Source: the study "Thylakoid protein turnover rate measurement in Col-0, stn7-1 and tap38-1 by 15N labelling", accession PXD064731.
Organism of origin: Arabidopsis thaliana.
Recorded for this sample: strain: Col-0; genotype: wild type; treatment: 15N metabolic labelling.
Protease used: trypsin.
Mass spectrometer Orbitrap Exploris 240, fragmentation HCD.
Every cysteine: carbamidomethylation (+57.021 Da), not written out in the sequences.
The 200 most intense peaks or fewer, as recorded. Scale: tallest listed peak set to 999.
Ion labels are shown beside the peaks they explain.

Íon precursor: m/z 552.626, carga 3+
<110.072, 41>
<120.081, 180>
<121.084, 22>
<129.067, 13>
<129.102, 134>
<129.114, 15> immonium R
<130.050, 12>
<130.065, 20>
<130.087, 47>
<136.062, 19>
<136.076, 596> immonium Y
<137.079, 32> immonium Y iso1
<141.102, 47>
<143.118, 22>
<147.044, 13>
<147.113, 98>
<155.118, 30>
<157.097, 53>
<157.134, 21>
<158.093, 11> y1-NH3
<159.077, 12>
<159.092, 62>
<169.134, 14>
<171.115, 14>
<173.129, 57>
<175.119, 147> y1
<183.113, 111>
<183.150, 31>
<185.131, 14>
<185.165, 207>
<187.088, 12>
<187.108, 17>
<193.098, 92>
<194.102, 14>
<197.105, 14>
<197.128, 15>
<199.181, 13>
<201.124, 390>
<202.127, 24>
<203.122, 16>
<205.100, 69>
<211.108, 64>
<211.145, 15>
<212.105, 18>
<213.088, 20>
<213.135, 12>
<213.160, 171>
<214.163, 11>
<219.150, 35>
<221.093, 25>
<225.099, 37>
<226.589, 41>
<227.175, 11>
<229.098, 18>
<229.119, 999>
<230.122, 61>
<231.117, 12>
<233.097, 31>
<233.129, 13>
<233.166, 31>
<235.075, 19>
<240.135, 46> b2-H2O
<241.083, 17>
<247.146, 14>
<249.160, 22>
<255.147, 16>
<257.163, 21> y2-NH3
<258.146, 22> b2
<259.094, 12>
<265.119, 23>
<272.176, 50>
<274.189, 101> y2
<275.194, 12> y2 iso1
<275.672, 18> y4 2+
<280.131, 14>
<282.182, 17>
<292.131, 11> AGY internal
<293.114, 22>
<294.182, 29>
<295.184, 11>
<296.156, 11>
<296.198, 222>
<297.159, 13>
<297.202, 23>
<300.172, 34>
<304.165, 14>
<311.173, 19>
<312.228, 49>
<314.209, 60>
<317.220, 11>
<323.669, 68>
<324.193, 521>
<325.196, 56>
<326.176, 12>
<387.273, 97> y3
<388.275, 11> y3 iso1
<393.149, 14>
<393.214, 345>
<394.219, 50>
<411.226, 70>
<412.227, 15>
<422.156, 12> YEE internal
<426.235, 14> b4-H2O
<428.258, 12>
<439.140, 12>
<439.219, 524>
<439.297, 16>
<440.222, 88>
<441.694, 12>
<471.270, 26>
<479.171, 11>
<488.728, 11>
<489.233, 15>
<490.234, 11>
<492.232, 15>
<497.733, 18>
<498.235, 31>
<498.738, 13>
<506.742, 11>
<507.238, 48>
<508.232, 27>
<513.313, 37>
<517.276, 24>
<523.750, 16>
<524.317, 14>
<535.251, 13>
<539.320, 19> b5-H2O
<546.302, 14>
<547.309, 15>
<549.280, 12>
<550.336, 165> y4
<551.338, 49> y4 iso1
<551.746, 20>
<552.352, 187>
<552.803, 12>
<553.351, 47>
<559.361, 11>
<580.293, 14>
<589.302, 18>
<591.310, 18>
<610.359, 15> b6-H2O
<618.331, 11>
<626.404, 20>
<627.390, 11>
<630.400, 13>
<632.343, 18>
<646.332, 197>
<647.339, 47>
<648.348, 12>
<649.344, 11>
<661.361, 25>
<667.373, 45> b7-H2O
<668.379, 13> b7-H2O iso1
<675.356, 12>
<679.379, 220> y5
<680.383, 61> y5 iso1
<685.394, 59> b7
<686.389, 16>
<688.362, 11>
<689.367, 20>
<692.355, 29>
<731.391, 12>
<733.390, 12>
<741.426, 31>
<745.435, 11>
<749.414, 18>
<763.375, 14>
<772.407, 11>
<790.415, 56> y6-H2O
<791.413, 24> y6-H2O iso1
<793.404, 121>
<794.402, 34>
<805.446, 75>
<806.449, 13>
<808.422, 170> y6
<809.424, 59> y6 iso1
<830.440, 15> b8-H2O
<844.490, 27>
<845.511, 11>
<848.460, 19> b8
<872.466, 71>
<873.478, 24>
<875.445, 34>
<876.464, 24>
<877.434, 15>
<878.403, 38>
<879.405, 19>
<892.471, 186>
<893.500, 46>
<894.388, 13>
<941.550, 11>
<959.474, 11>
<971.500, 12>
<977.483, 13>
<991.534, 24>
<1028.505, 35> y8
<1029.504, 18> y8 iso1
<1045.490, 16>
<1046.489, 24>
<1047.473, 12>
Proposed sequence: EKVSLAGYEEYIVR
P(correct): 99%
PTMs: none; Elemental formula: C75H118N18O24; Share of listed intensity explained: 21%; From protein: Ketol-acid reductoisomerase, chloroplastic (At3g58610, Q05758); Taxon: Arabidopsis thaliana; Precursor neutral mass: 1654.856 Da